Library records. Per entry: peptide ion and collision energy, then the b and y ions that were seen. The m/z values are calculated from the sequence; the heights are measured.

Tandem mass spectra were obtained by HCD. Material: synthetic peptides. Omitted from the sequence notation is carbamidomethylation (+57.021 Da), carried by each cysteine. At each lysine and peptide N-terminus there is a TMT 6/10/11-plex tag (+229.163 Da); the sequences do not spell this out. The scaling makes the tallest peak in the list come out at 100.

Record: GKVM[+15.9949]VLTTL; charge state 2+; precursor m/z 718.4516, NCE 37
132.102 5 y(1)
233.150 36 y(2)
287.192 3 b(1)
334.197 5 y(3)
445.780 71 b(4)^2
495.315 88 b(5)^2
551.857 100 b(6)^2
602.380 64 b(7)^2
644.450 8 b(2)
652.904 15 b(8)^2
743.518 8 b(3)
890.553 5 b(4)
989.622 5 b(5)
1102.706 5 b(6)

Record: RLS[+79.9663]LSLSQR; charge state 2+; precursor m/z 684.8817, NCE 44
175.119 100 y(1)
303.178 11 y(2)
386.271 44 b(1)
390.210 9 y(3)
499.355 6 b(2)
503.294 9 y(4)
590.326 11 y(5)
703.410 12 y(6)

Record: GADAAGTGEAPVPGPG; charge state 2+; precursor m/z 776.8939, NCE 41
173.092 100 y(2)
230.114 43 y(3)
287.192 4 b(1)
327.166 57 y(4)
358.229 5 b(2)
473.256 33 b(3)
544.293 15 b(4)
615.330 17 b(5)
672.351 10 b(6)
773.399 12 b(7)
830.421 11 b(8)
959.463 38 b(9)
1030.500 33 b(10)
1127.553 6 b(11)
1226.621 5 b(12)

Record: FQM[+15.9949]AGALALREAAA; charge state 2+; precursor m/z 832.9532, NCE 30
377.239 100 b(1)
505.297 67 b(2)
788.429 67 b(13)^2
942.537 33 y(10)
1013.574 33 y(11)

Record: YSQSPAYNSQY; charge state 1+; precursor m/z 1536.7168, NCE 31
310.140 1 y(2)
393.234 24 b(1)
397.172 1 y(3)
480.266 20 b(2)
511.215 1 y(4)
608.324 62 b(3)
674.278 2 y(5)
695.356 100 b(4)
792.409 5 b(5)
842.368 23 y(7)
863.446 56 b(6)
929.400 7 y(8)
1026.509 47 b(7)
1140.552 49 b(8)
1144.491 1 y(10)
1227.584 18 b(9)
1355.643 22 b(10)

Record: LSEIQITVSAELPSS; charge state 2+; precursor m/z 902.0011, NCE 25
193.082 3 y(2)
290.135 100 y(3)
343.254 2 b(1)
403.219 13 y(4)
603.298 2 y(6)
672.413 5 b(4)
690.330 2 y(7)
800.472 11 b(5)
890.447 2 y(9)
913.556 23 b(6)
1014.603 12 b(7)
1113.672 23 b(8)
1200.704 8 b(9)
1271.741 4 b(10)
1400.783 31 b(11)
1513.867 53 b(12)

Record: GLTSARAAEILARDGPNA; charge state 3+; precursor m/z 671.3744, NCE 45
204.098 10 y(2)
287.192 32 b(1)
301.151 25 y(3)
358.172 7 y(4)
400.276 38 b(2)
408.250 23 b(6)^2
443.769 4 b(7)^2
473.199 2 y(5)
479.288 5 b(8)^2
501.323 40 b(3)
543.809 100 b(9)^2
588.355 45 b(4)
600.351 45 b(10)^2
629.300 9 y(6)
656.893 27 b(11)^2
659.393 20 b(5)
692.411 14 b(12)^2
700.337 14 y(7)
770.462 11 b(13)^2
813.421 22 y(8)
856.486 4 b(15)^2
926.505 14 y(9)
1055.548 13 y(10)
1086.610 5 b(9)
1126.585 15 y(11)
1197.622 12 y(12)
1199.695 5 b(10)

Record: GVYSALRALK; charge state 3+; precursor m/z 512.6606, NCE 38
245.184 3 y(2)^2
287.192 14 b(1)
358.753 8 y(4)^2
376.276 77 y(1)
386.260 30 b(2)
415.295 6 y(5)^2
450.813 6 y(6)^2
488.793 46 b(7)^2
489.360 53 y(2)
494.329 7 y(7)^2
524.311 11 b(8)^2
549.323 29 b(3)
560.397 100 y(3)
575.861 23 y(8)^2
580.853 10 b(9)^2
625.395 10 y(9)^2
636.355 42 b(4)
707.393 84 b(5)
716.498 3 y(4)
820.477 16 b(6)
1150.715 6 y(8)

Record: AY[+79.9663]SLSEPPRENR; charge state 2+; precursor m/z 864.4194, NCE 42
175.119 49 y(1)
289.162 60 y(2)
301.207 100 b(1)
384.709 12 y(6)^2
418.204 31 y(3)
544.237 46 b(2)
549.289 10 y(9)^2
631.269 57 b(3)
655.821 6 b(9)^2
744.353 53 b(4)
768.411 84 y(6)
777.364 17 b(11)^2
831.385 26 b(5)
960.428 93 b(6)

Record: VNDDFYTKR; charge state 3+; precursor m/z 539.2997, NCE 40
175.119 50 y(1)
266.692 5 y(2)^2
317.216 4 y(3)^2
329.239 23 b(1)
398.748 5 y(4)^2
443.282 15 b(2)
472.282 73 y(5)^2
529.795 22 y(6)^2
532.377 2 y(2)
558.308 45 b(3)
587.309 2 y(7)^2
633.424 3 y(3)
644.330 11 y(8)^2
673.335 100 b(4)
721.390 13 b(8)^2
796.488 3 y(4)
820.404 19 b(5)
943.556 3 y(5)
983.467 5 b(6)
1058.583 2 y(6)
1084.515 2 b(7)
1173.610 1 y(7)
1287.653 8 y(8)

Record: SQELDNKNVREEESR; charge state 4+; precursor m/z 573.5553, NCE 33
262.151 21 y(2)
497.269 29 y(10)^3
573.306 25 y(12)^3
574.303 100 b(3)
634.342 4 b(12)^3
677.357 25 b(13)^3
706.367 8 b(14)^3
802.414 12 b(5)